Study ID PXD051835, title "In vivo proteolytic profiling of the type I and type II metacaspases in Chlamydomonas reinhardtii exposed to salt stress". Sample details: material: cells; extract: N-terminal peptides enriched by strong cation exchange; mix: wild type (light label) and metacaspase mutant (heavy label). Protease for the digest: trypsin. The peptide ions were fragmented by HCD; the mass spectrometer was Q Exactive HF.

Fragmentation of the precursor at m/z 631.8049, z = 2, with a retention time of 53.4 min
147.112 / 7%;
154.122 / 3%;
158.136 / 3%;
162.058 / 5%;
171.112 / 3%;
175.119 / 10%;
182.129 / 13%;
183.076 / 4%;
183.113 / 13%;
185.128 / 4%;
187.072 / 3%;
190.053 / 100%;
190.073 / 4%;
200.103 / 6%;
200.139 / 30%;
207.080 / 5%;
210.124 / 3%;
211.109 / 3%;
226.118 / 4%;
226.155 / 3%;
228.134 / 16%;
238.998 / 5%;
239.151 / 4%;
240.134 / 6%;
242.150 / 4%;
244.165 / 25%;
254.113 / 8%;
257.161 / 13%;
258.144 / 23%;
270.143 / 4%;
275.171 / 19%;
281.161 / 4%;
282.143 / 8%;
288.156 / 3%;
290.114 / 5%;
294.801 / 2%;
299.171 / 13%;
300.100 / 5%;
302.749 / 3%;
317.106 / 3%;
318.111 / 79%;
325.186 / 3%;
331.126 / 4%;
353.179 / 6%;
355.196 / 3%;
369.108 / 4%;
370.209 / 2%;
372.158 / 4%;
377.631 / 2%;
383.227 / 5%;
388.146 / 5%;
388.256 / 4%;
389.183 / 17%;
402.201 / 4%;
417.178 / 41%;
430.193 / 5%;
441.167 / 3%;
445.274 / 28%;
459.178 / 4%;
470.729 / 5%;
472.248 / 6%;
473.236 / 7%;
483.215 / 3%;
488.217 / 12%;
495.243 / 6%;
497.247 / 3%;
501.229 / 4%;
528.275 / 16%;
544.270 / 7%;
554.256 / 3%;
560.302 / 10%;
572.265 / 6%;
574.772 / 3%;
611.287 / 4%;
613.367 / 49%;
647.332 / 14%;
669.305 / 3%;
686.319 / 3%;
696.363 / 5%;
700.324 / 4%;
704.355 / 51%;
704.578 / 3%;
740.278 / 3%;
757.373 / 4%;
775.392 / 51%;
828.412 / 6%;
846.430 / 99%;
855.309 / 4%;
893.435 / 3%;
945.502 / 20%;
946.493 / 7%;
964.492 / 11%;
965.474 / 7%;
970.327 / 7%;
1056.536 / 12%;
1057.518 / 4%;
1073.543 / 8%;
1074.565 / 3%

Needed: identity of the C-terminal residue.
K = lysine.

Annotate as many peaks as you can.
147.112	y1
162.058	a1
171.112	internal VA
190.053	b1
200.103	internal AAG
200.139	internal QV-CO
228.134	internal QV
242.150	internal IQ
254.113	b2-CH4SO
257.161	y2-H2O
258.144	y2-NH3
275.171	y2
290.114	a2
299.171	internal QVA
300.100	b2-H2O
317.106	internal GSDG
318.111	b2
331.126	internal AGSD
353.179	b3-CH4SO
370.209	internal QVAA
388.256	y3
389.183	a3
417.178	b3
445.274	y4
488.217	b4
528.275	y11-H2O(2+)
560.302	y5
647.332	y6
704.355	y7
775.392	y8
828.412	y9-H2O
846.430	y9
945.502	y10
1056.536	y11-NH3

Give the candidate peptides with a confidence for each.
(+42.01)-M(+15.99)QVAAGSDGIQK
Certainty: confident, 99%

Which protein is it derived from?
V-type proton ATPase subunit G (CHLRE_11g468550v5, A8JC42), residues 1 to 12.

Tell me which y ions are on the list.
y1, y2, y3, y4, y5, y6, y7, y8, y9 and y10.

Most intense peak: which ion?
The m/z 190.053 peak is b1, meaning the first residue (M), charge 1+.

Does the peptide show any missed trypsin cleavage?
No missed cleavages.